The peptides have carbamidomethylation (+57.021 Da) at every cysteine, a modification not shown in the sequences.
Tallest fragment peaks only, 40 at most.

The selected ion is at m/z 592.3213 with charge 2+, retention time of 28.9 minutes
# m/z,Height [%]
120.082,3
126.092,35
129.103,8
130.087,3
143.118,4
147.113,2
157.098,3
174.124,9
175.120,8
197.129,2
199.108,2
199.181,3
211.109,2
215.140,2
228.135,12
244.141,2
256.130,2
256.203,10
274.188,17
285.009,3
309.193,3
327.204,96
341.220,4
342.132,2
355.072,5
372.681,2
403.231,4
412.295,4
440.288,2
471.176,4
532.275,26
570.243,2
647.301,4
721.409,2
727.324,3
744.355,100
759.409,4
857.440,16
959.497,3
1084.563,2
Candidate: (ac)-VGKIPDEEVR
Estimated confidence: 98%
Alternative assignments: none in contention
Calculated mass: 1182.6245 Da
Precursor mass error: +3.0 ppm
Intensity explained: 70%
Bond coverage: 8 of 9
Precursor neutral mass: 1182.628 Da
Stretches of unproven order: V1-G2
Matched peaks:
- y1, 175.120
- b2, 199.108
- y2, 274.188
- b3-H2O, 309.193
- b3, 327.204
- PDE internal, 342.132
- y6++, 372.681
- y3, 403.231
- a4, 412.295
- b4, 440.288
- PDEE internal, 471.176
- y4, 532.275
- PDEEV internal, 570.243
- y5, 647.301
- y6-NH3, 727.324
- y6, 744.355
- y7, 857.440

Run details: In terms of species, the sample is from Homo sapiens. Enzymatic digestion was performed using trypsin. Fragmentation: HCD.